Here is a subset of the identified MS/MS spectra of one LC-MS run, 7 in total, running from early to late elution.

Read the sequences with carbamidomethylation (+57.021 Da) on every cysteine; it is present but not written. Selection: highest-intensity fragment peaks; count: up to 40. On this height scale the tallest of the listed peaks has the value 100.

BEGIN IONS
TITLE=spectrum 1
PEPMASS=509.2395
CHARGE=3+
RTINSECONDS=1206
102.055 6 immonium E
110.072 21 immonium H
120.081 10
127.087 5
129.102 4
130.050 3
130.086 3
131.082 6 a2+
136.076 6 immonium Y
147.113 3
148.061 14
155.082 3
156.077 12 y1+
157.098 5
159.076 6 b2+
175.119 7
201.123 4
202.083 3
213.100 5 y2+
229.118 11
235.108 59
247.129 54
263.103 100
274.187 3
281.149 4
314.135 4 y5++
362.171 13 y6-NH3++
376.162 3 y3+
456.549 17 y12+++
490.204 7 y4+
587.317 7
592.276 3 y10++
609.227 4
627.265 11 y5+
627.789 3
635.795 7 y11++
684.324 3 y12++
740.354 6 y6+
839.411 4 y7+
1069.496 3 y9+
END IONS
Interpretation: TGPSNTEVIHNYGH
Est. probability: 0.99

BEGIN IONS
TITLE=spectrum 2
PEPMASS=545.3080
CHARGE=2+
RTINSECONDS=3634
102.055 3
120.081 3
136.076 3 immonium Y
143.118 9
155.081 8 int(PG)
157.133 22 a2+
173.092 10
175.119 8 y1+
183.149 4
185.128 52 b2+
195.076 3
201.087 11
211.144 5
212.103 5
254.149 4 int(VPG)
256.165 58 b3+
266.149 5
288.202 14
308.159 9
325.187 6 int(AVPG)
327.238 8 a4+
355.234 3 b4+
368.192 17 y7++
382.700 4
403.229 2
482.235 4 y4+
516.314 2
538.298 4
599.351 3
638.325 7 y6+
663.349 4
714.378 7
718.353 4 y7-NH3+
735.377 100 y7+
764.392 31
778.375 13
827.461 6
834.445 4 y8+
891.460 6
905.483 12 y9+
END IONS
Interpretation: ALAVPGVYGSR
Est. probability: 0.99

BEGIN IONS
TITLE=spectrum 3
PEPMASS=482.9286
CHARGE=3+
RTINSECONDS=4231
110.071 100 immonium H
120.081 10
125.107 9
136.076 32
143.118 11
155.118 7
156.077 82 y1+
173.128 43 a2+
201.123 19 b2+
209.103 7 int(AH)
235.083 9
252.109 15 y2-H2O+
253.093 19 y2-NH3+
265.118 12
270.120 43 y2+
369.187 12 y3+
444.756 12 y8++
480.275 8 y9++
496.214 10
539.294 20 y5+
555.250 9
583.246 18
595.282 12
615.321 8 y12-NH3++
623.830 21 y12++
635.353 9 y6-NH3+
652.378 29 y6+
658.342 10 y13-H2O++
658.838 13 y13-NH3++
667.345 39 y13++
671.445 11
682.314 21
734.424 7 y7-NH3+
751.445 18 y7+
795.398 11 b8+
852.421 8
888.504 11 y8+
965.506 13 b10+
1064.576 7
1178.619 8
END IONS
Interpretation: LSGTEAHVLGLVNH
Est. probability: 0.99

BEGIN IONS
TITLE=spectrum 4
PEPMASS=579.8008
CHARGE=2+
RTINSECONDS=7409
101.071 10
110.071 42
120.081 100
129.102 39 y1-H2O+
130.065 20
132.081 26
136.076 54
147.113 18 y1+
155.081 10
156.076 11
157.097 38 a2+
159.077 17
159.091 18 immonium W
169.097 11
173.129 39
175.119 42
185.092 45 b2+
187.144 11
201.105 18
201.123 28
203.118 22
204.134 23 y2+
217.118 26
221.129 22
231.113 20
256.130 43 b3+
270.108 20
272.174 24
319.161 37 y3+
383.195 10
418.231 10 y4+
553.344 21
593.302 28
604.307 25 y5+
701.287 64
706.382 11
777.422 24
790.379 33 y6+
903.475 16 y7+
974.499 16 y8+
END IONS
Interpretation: SPALWWVN(deam)GK
Est. probability: 0.99

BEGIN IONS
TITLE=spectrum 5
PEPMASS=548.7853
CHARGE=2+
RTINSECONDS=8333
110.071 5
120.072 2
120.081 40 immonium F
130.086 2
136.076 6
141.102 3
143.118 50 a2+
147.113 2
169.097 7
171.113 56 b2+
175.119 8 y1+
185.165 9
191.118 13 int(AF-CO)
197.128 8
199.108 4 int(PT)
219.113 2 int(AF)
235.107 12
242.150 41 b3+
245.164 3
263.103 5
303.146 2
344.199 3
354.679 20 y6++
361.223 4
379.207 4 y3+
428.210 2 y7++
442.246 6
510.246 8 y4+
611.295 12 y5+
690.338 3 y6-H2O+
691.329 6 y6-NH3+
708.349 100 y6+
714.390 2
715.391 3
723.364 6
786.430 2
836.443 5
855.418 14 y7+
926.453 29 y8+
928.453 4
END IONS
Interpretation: GIAFPTMGFR
Est. probability: 0.99

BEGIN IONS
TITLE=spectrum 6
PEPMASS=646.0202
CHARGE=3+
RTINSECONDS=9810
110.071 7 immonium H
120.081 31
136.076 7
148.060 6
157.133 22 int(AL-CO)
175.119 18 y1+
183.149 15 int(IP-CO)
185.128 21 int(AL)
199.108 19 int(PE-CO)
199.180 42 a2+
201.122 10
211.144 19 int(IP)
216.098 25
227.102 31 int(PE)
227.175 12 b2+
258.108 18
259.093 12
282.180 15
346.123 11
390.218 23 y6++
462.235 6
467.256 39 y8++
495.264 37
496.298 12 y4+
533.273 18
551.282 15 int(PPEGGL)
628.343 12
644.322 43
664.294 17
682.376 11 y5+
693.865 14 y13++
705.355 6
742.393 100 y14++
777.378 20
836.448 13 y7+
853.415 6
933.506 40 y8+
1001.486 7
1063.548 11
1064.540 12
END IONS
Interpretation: LIPEPPEGGLPGPWALHR
Est. probability: 0.99

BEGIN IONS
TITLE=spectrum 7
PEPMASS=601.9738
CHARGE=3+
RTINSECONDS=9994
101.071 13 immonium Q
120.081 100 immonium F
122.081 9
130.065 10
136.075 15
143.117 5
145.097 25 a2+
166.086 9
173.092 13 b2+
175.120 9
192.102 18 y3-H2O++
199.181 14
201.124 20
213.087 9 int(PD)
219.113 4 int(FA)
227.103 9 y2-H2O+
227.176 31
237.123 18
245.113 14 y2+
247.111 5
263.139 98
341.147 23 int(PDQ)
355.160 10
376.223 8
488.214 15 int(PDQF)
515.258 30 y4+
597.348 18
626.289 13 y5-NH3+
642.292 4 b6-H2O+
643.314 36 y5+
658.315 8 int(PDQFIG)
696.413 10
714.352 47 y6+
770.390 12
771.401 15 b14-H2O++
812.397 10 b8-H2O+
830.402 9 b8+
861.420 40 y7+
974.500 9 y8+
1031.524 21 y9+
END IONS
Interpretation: TAPDQFIGIFAQNRPE
Est. probability: 0.99

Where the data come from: The sample was sourced from Homo sapiens. Recorded for this sample: method: Q Exactive, LC-MS/MS. Fragmentation was done with HCD.